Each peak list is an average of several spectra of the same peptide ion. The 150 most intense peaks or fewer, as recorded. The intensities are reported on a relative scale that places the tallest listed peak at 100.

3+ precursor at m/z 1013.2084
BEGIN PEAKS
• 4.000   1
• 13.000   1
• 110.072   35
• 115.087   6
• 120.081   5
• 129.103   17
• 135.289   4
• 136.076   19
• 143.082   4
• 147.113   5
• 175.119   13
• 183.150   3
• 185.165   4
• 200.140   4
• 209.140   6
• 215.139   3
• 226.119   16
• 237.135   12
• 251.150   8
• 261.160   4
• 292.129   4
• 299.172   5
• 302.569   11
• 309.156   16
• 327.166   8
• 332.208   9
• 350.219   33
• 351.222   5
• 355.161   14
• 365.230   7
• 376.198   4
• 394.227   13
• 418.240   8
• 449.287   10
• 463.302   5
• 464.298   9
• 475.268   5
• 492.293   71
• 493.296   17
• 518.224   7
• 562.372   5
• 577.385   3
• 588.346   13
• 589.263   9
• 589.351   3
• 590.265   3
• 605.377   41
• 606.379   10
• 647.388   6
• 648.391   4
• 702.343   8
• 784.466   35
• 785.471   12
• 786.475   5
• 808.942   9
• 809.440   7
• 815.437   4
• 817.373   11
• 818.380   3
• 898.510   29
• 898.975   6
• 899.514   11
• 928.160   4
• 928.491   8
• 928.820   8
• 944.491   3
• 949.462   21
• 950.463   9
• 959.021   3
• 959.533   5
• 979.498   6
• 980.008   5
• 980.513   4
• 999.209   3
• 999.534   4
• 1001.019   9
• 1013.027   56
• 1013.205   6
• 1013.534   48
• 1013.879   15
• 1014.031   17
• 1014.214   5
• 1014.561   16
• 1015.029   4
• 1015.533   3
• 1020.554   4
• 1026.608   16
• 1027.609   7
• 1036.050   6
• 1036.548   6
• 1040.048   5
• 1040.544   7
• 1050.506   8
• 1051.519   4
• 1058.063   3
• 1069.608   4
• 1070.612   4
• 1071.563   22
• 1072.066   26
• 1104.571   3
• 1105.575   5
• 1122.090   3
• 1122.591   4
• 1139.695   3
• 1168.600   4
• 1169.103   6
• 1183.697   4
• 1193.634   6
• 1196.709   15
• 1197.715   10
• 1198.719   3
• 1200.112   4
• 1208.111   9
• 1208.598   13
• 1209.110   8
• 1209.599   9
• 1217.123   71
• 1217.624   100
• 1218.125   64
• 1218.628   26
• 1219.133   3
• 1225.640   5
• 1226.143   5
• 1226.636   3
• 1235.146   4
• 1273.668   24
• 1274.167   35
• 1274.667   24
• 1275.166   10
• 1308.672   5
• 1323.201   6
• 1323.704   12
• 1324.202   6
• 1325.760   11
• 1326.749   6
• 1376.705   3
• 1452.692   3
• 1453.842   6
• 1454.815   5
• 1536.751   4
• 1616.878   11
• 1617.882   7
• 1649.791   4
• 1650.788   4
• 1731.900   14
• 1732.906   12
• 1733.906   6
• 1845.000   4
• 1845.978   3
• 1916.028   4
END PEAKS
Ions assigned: y1 at 175.119, y4 at 418.240, y6 at 588.346, y8 at 784.466, y9 at 898.510, y10 at 1026.608, y11 at 1139.695, y12 at 1196.709, y13 at 1325.760, y15 at 1616.878, y15^2 at 808.942, y16 at 1731.900, y17 at 1845.000, y18 at 1916.028, y19^2 at 1040.048, y20^2 at 1104.571, y21^2 at 1168.600, y22^2 at 1217.123, y23^2 at 1273.668, y24^2 at 1323.201, y25^3 at 928.160, b1 at 143.082, b4 at 492.293, b5 at 605.377, b8 at 959.533, b10 at 1193.634, b21^2 at 1225.640, y22-H2O^2 at 1208.111, b9-NH3 at 1105.575, a1 at 115.087, a3 at 365.230, a4 at 464.298, a5 at 577.385, p^3 at 1013.205, internal HV-CO at 209.140, internal PQ at 226.119, internal HV at 237.135, internal LH at 251.150, internal YQ at 292.129, internal LHV at 350.219, internal PQE at 355.161, internal LHVI at 463.302, internal PQEY at 518.224, internal PQEYA at 589.263, internal PQEYAI at 702.343, H immonium at 110.072, Y immonium at 136.076, internal LHV+i at 351.222, b4+i at 493.296, y6+i at 589.351, internal PQEYA+i at 590.265, b5+i at 606.379, y8+i at 785.471, y8+2i at 786.475, y15^2+i at 809.440, y9+i at 899.514, y25^3+i at 928.491, y25^3+2i at 928.820, y10+i at 1027.609, y19^2+i at 1040.544, y21^2+i at 1169.103, y12+i at 1197.715, y12+2i at 1198.719, y22-H2O^2+i at 1208.598, y22-H2O^2+2i at 1209.110, y22-H2O^2+3i at 1209.599, y22^2+i at 1217.624, y22^2+2i at 1218.125, y22^2+3i at 1218.628, b21^2+i at 1226.143, b21^2+2i at 1226.636, y23^2+i at 1274.167, y23^2+2i at 1274.667, y23^2+3i at 1275.166, y24^2+i at 1323.704, y24^2+2i at 1324.202, y13+i at 1326.749, y15+i at 1617.882, y16+i at 1732.906, y16+2i at 1733.906, y17+i at 1845.978
Ranking:
1. (carb)-VLHVIPQEYAIDYQEGIKNPVGLSGVR [99%]
Modifications: carbamylation on the N-terminus; Molecular formula: C137H217N37O41; Calculated mass: 3036.6033 Da; Matched intensity: 68%; Bonds covered: 21 of 26; Protein match: Cell division protein FtsA (ftsA, P0ABH0); Location: 127-153; Organism: Escherichia coli

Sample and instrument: organism=Escherichia coli. The spectra were recorded with HCD fragmentation.